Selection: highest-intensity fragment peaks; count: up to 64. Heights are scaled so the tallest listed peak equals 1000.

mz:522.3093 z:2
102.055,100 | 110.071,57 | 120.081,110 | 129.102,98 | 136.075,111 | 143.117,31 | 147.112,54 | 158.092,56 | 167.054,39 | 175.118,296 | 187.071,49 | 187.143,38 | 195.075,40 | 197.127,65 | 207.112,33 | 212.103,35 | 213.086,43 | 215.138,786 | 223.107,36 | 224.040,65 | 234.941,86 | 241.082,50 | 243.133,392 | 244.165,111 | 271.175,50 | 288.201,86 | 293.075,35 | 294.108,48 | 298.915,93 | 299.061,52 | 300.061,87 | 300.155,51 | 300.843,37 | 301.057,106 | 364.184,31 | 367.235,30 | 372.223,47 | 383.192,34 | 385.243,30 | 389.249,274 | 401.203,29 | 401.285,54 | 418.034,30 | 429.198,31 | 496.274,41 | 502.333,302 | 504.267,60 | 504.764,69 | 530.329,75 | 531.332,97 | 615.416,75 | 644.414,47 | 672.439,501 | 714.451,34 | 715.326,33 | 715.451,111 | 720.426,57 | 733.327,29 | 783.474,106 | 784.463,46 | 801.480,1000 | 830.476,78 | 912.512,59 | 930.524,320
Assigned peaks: 102.055 = immonium E, 158.092 = y1-NH3+, 175.118 = y1+, 187.071 = int. EG, 215.138 = a2+, 243.133 = b2+, 271.175 = y2-NH3+, 288.201 = y2+, 300.155 = int. EGL, 372.223 = y3-NH3+, 385.243 = int. GLIT, 389.249 = y3+, 401.203 = a4+, 429.198 = b4+, 502.333 = y4+, 615.416 = y5+, 672.439 = y6+, 783.474 = y7-H2O+, 801.480 = y7+, 912.512 = y8-H2O+, 930.524 = y8+
Peptide: LEEGLITLR, 0.99
Modified residues: none | Elemental formula: C46H82N12O15 | Precursor mass error: +1.7 ppm | Explained intensity: 65% | Measured neutral mass: 1042.604 Da | Order not shown by the fragments: none

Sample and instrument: Proteolysis: trypsin. Note that the instrument was Q Exactive HF.